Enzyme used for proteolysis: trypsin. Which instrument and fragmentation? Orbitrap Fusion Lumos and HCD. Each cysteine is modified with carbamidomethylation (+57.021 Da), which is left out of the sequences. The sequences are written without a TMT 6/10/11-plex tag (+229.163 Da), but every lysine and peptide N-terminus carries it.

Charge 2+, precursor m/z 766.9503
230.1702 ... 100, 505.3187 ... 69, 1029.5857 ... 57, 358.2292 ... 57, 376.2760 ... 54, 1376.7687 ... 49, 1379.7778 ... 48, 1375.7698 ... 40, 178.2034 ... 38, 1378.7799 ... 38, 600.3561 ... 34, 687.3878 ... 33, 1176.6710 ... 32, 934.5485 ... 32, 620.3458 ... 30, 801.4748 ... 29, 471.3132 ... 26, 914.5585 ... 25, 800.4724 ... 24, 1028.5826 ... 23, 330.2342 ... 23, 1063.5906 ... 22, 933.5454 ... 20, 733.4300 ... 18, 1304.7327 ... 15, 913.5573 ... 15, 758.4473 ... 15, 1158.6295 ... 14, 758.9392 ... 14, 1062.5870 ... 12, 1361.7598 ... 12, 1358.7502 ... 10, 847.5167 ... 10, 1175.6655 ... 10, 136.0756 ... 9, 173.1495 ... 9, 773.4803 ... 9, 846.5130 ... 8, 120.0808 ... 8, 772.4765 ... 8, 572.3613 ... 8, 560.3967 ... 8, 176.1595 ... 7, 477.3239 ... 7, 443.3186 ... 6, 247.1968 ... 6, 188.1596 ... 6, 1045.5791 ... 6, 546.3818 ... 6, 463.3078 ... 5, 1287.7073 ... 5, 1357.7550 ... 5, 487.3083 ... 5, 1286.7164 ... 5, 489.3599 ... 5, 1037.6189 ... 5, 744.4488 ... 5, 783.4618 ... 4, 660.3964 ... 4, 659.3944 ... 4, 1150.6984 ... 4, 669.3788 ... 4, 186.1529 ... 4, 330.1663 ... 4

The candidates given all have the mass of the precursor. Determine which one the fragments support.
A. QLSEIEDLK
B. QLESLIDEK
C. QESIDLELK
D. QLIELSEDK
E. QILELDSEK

B, QLESLIDEK.

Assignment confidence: 99%
Fragment assignments: 376.2760 (y1 +K), 505.3187 (y2 +E), 620.3458 (y3 +D), 733.4300 (y4 +I), 846.5130 (y5 +L), 933.5454 (y6 +S), 1062.5870 (y7 +E), 1175.6655 (y8 +L), 358.2292 (b1 +Q), 471.3132 (b2 +L), 600.3561 (b3 +E), 687.3878 (b4 +S), 800.4724 (b5 +L), 913.5573 (b6 +I), 1028.5826 (b7 +D), 487.3083 (y2-H2O), 669.3788 (b4-H2O), 330.2342 (a1), 443.3186 (a2), 572.3613 (a3), 659.3944 (a4), 772.4765 (a5), 330.1663 (int LES), 230.1702 (whole tag)